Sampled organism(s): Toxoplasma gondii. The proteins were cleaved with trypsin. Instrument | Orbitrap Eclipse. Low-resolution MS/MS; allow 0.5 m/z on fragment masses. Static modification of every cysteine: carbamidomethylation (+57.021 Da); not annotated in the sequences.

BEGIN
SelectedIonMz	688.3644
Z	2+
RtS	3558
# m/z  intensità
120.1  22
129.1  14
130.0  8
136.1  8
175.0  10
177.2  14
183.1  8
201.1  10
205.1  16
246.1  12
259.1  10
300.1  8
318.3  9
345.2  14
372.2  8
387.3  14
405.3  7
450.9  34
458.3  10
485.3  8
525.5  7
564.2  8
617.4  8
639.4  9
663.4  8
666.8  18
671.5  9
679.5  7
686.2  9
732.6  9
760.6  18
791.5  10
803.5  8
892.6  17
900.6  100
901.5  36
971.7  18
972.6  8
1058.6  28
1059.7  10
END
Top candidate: GFLSAPADTLQGAK (prob. 99%)
Error: -0.1 ppm
Intensity explained: 64%
Bond coverage: 7 of 13
Taxon: Toxoplasma gondii
Labelled peaks: 617.4 (y6); 732.6 (y7); 803.5 (y8); 900.6 (y9); 450.9 (y9 2+); 971.7 (y10); 1058.6 (y11); 205.1 (b2); 318.3 (b3); 405.3 (b4); 201.1 (y2-NH3); 300.1 (b3-H2O); 387.3 (b4-H2O); 458.3 (b5-H2O); 177.2 (a2); 679.5 (p-H2O 2+); 120.1 (imm. F); 901.5 (y9 iso1); 972.6 (y10 iso1); 1059.7 (y11 iso1)